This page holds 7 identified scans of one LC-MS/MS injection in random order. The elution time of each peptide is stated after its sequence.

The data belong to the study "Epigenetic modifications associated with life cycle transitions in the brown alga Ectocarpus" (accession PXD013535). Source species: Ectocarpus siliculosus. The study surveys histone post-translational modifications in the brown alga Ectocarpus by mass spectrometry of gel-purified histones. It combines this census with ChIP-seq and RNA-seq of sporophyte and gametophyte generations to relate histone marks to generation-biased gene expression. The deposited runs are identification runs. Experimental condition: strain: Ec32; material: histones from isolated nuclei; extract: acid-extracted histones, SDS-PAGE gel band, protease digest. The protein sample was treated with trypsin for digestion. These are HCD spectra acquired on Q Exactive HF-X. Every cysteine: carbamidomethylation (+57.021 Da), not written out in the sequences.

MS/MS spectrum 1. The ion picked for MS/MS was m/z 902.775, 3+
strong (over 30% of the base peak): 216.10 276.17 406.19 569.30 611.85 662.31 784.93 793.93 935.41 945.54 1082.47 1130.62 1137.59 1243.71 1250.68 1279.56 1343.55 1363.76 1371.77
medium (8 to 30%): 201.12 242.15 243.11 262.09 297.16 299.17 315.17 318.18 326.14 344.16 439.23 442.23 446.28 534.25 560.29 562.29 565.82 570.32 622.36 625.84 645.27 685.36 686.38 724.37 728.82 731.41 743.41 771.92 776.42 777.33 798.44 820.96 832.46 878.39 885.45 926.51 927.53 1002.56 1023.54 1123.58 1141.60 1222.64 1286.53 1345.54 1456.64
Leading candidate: APTTAKPEGGLGGLLGGM[+15.9949]FGTDQQGSDK
Probability correct: 99%
Next best: -
Ions assigned: {"242.15": "a3", "262.09": "int GGM[+15.9949]", "406.19": "y4", "442.23": "b5", "534.25": "y5", "560.29": "b13-H2O^2+", "569.30": "b13^2+", "570.32": "b6", "625.84": "b14^2+", "662.31": "y6", "728.82": "y14^2+", "878.39": "y8", "935.41": "y9", "1023.54": "b11", "1082.47": "y10", "1137.59": "b13", "1250.68": "b14", "1279.56": "y13-CH4SO", "1286.53": "y12", "1343.55": "y13", "1363.76": "b15", "1456.64": "y14"}
Recorded at 63.5 min

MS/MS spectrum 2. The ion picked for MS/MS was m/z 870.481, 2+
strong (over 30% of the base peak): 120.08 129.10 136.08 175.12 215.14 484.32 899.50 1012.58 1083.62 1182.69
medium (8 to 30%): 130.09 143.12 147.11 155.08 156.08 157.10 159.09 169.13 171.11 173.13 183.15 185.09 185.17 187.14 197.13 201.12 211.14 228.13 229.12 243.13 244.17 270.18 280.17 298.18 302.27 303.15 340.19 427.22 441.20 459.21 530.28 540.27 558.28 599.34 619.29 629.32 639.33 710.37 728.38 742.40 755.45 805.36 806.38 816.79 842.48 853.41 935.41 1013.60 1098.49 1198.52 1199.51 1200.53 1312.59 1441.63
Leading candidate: TLEDVVALGSGVDPVLR
Probability correct: 99%
Next best: -
Ions assigned: {"129.10": "int GV-CO", "143.12": "int VA-CO", "157.10": "int GV", "171.11": "int VA", "175.12": "y1", "187.14": "a2", "197.13": "b2-H2O", "215.14": "b2", "243.13": "int LE", "270.18": "int VVA", "441.20": "b4-H2O", "459.21": "b4", "484.32": "y4", "530.28": "a5", "540.27": "b5-H2O", "558.28": "b5", "639.33": "b6-H2O", "710.37": "b7-H2O", "728.38": "b7", "755.45": "y7", "842.48": "y8", "899.50": "y9", "1012.58": "y10", "1083.62": "y11", "1182.69": "y12"}
Probable second peptide in the scan: SPLELTYEWSTQFH (2+, m/z 869.41): y1 156.08, b2 185.09, b3 298.18, y2 303.15, b4 427.22, y6 805.36, y9 1198.52
Recorded at 85.0 min

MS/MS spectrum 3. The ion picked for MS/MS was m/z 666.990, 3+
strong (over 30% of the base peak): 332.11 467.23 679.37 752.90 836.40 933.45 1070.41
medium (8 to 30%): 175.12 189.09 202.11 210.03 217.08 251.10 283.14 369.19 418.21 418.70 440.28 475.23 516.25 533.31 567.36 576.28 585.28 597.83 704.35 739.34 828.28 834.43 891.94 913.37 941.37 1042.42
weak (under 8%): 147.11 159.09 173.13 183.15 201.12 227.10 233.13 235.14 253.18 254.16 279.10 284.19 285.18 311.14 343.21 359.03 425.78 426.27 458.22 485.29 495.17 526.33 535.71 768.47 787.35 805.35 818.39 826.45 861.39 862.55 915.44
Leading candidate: SEDYFYEGEPIAVRPAR
Probability correct: 99%
Next best: -
Ions assigned: {"175.12": "y1", "189.09": "a2", "217.08": "b2", "332.11": "b3", "343.21": "y3", "440.28": "y8^2+", "495.17": "b4", "533.31": "y10^2+", "597.83": "y11^2+", "679.37": "y12^2+", "752.90": "y13^2+", "834.43": "y14^2+", "891.94": "y15^2+"}
Recorded at 58.1 min

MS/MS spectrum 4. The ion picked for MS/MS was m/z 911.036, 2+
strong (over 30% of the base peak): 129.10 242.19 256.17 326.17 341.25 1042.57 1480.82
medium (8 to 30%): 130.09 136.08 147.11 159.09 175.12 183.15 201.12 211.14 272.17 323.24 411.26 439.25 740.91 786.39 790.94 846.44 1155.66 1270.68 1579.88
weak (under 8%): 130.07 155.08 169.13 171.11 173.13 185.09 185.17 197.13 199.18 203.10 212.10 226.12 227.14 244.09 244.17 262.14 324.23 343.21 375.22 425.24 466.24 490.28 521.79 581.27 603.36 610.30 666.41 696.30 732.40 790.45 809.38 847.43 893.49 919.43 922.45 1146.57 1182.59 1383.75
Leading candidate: LKVPLDLPVNEIFAPR
Probability correct: 99%
Next best: -
Ions assigned: {"169.13": "int VP-CO", "175.12": "y1", "183.15": "int PL-CO", "197.13": "int VP", "211.14": "int PL", "242.19": "b2", "244.09": "int NE", "272.17": "y2", "323.24": "b3-H2O", "324.23": "b3-NH3", "326.17": "int PLD", "341.25": "b3", "343.21": "y3", "425.24": "int VPLD", "439.25": "int PLDL", "490.28": "y4", "521.79": "y9^2+", "603.36": "y5", "666.41": "b6", "732.40": "y6", "740.91": "y13^2+", "790.45": "y14^2+", "846.44": "y7", "1042.57": "y9", "1155.66": "y10", "1270.68": "y11", "1383.75": "y12", "1480.82": "y13", "1579.88": "y14"}
Recorded at 84.5 min

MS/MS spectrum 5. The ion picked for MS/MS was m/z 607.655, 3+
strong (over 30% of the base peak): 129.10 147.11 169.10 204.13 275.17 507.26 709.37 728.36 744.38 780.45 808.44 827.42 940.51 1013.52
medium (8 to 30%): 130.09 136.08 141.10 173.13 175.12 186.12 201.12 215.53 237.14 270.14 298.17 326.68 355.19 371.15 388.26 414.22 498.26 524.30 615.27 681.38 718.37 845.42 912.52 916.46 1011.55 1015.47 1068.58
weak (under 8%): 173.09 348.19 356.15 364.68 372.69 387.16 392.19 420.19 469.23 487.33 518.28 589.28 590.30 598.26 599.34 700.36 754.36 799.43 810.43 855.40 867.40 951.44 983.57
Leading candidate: RPGAAAAGGVPATPEELEK
Probability correct: 99%
Next best: -
Ions assigned: {"129.10": "y1-H2O", "130.09": "y1-NH3", "141.10": "int PA-CO", "147.11": "y1", "169.10": "int PA", "173.09": "int AT", "237.14": "b2-NH3", "270.14": "int PAT", "298.17": "b7^2+", "326.68": "b8^2+", "355.19": "b9^2+", "356.15": "int PEE", "372.69": "y6^2+", "414.22": "y7-H2O^2+", "469.23": "int PEEL", "498.26": "y9-H2O^2+", "507.26": "y9^2+", "518.28": "y4", "524.30": "b6", "681.38": "a9", "709.37": "b9", "744.38": "y6", "780.45": "a10", "808.44": "b10", "845.42": "y7", "916.46": "y8", "1013.52": "y9"}
Probable second peptide in the scan: RDDEVIVIAGK (2+, m/z 607.84): y2 204.13, y3 275.17, b3 387.16, y4 388.26, y5 487.33, b5 615.27, b6 728.36, b7 827.42, b8 940.51, b9 1011.55
Recorded at 40.7 min

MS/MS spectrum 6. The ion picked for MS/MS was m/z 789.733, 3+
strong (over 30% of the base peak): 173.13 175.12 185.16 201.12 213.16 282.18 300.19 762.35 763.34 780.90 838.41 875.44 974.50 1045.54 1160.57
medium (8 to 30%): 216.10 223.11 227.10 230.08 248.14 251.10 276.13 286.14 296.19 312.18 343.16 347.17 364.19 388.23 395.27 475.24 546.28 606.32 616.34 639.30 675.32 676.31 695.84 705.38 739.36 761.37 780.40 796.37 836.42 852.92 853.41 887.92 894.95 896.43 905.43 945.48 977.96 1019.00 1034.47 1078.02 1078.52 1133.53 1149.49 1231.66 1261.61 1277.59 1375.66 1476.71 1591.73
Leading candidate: VLSLYSLDTNTDAVISEAYHR
Probability correct: 99%
Next best: -
Ions assigned: {"173.13": "int LS-CO", "175.12": "y1", "185.16": "a2", "201.12": "int LS", "213.16": "b2", "216.10": "int TN", "223.11": "int YS-CO", "251.10": "int YS", "282.18": "b3-H2O", "286.14": "int DAV", "300.19": "b3", "312.18": "y2", "364.19": "int SLY", "395.27": "b4-H2O", "475.24": "y3", "546.28": "y4", "675.32": "y5", "762.35": "y6", "796.37": "y14^2+", "852.92": "y15^2+", "875.44": "y7", "887.92": "y16-NH3^2+", "896.43": "y16^2+", "974.50": "y8", "977.96": "y17^2+", "1045.54": "y9", "1078.02": "y19^2+", "1078.52": "y19^2+ iso1", "1160.57": "y10", "1261.61": "y11", "1375.66": "y12", "1476.71": "y13", "1591.73": "y14"}
Recorded at 78.3 min

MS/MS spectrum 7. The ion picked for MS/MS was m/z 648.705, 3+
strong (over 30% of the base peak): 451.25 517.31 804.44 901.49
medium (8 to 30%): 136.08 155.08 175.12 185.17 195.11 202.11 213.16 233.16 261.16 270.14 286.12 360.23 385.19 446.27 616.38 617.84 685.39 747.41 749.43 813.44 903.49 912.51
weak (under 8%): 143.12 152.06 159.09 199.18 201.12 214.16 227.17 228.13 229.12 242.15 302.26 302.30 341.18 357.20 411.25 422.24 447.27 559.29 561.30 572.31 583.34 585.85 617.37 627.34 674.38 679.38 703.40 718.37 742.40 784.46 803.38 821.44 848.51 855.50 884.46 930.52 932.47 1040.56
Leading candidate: VIFLETVAGIPGMVAGTLR
Probability correct: 99%
Next best: -
Ions assigned: {"155.08": "int PG", "175.12": "y1", "185.17": "a2", "201.12": "int TV", "213.16": "b2", "228.13": "int VAG", "233.16": "int IF-CO", "242.15": "int AGI", "261.16": "int IF", "286.12": "int PGM", "360.23": "b3", "385.19": "int PGMV", "446.27": "y4", "451.25": "y9^2+", "517.31": "y5", "616.38": "y6", "685.39": "b6-H2O", "703.40": "b6", "747.41": "y7", "784.46": "b7-H2O", "804.44": "y8", "855.50": "b8-H2O", "884.46": "y9-NH3", "901.49": "y9", "912.51": "b9-H2O", "930.52": "b9"}
Recorded at 102.0 min